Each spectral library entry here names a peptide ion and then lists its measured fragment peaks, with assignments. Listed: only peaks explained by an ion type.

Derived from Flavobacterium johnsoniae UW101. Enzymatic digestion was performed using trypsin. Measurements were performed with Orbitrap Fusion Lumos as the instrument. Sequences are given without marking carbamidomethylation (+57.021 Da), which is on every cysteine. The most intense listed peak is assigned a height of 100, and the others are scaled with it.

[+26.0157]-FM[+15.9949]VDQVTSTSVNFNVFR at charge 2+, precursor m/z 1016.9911
175.118	17	y1
257.127	12	b2-CH4SO
321.126	100	b2
322.188	18	y2
420.196	27	b3
471.223	17	b4-CH4SO
535.221	34	b4
599.281	15	b5-CH4SO
663.280	26	b5
762.352	11	b6
796.406	16	y6
895.482	10	y7
982.508	23	y8
1083.554	30	y9
1170.586	44	y10
1253.616	12	y11-H2O
1271.636	92	y11
1370.701	25	y12
1371.703	26	y12 M+1
1498.765	19	y13
1613.781	24	y14
Estimated confidence: 90%

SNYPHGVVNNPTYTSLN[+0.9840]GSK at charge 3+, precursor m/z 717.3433
171.113	18	internal-PT-CO
199.108	16	internal-PT
202.082	43	b2
207.123	8	internal-PH-CO
229.093	9	internal-NN
235.119	17	internal-PH
291.166	35	y3
406.194	28	y4
490.279	8	internal-PHGVV
519.279	23	y5
534.764	31	y10 2+
541.756	14	b10 2+
599.256	11	b5
604.320	13	internal-PHGVVN
606.312	32	y6
656.278	17	b6
707.357	84	y7
727.353	12	a7
755.348	35	b7
852.411	16	y8-H2O
854.413	32	b8
870.420	100	y8
968.460	34	b9
971.468	55	y9
1050.510	26	y10-H2O
1065.478	31	b10-NH3
1068.521	63	y10
1082.502	64	b10
Estimated confidence: 99%